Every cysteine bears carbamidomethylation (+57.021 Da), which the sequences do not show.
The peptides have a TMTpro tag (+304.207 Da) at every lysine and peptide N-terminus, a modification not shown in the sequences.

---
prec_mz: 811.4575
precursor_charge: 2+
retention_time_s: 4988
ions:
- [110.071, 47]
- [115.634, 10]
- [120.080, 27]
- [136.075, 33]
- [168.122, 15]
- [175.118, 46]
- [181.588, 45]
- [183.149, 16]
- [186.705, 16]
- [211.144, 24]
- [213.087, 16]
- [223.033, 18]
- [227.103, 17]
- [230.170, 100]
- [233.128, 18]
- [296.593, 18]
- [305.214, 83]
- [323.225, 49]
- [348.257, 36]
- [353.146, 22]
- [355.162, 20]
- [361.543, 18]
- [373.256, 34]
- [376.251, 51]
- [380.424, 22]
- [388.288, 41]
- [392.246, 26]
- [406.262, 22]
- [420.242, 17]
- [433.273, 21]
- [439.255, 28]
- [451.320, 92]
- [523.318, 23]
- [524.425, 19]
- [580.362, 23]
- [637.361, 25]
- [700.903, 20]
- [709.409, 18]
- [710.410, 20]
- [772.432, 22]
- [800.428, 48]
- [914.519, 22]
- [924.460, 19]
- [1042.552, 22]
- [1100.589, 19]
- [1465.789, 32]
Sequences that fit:
1. AFNYIEEK (near certain)
Modifications: only the fixed ones
Calculated mass: 1620.9009 Da
Share of listed intensity explained: 36%
Backbone bonds with an ion: 7 of 7
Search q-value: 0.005
Protein match: UDP-glucose:glycoprotein glucosyltransferase 1 (Uggt2, E9Q4X2)
Residues: 531-538
Measured neutral mass: 1620.900 Da
Fragment annotation: 451.32: y1, 580.36: y2, 709.41: y3, 376.25: b1, 523.32: b2, 637.36: b3, 800.43: b4, 1042.55: b6, 348.26: a1, 772.43: a4, 120.08: Imm-F, 136.08: Imm-Y, 305.21: tag ion

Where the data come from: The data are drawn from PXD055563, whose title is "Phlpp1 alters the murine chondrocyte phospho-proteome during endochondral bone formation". organism=Mus musculus. Experimental condition: material: chondrocytes; extract: total protein (unenriched); fraction: 06. Digestion enzyme: trypsin. The mass spectrometer used for acquisition was Orbitrap Fusion Lumos.